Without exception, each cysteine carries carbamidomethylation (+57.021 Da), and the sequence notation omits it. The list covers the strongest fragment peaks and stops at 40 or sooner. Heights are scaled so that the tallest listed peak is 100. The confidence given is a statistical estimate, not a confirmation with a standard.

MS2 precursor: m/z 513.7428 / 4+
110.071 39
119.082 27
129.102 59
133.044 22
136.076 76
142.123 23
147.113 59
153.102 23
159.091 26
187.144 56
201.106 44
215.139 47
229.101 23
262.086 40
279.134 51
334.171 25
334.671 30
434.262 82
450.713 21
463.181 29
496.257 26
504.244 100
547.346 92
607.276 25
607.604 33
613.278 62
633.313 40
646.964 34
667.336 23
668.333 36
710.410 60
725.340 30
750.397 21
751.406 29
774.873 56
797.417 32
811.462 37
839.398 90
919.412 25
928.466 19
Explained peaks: 110.071 is imm. H, 129.102 is y1-H2O+, 133.044 is imm. C(cam), 136.076 is imm. Y, 147.113 is y1+, 159.091 is imm. W, 187.144 is a2+, 215.139 is b2+, 496.257 is y3+, 613.278 is y14+++, 633.313 is y4+, 646.964 is y15+++, 725.340 is y11++, 774.873 is y12++, 839.398 is y13++, 919.412 is y14++
Possible sequences:
- LTCEVDREDTTVHWYK (99%)
Mods: only the fixed ones | Calculated monoisotopic mass: 2050.9418 Da | Precursor error: +0.1 ppm | Share of listed intensity explained: 45% | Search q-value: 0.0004 | From protein: Obscurin-like protein 1 (Obsl1, D3YYU8) | Location: 827-842 | Species: Mus musculus
Probable second peptide in the scan: ESTYLSSLK, 2+, precursor 514.27. Ions: 434.262 is y4+, 547.346 is y5+, 710.410 is y6+, 811.462 is y7+

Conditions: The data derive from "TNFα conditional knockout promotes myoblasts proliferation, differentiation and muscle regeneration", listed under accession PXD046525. The analysed material came from Mus musculus. Experimental condition: material: primary myoblasts; genotype: floxed control (Tnf flox); time: 2 days differentiation; extract: cytoplasmic protein fraction. Digest: trypsin. Precursors were fragmented using HCD; instrument: Orbitrap Exploris 480.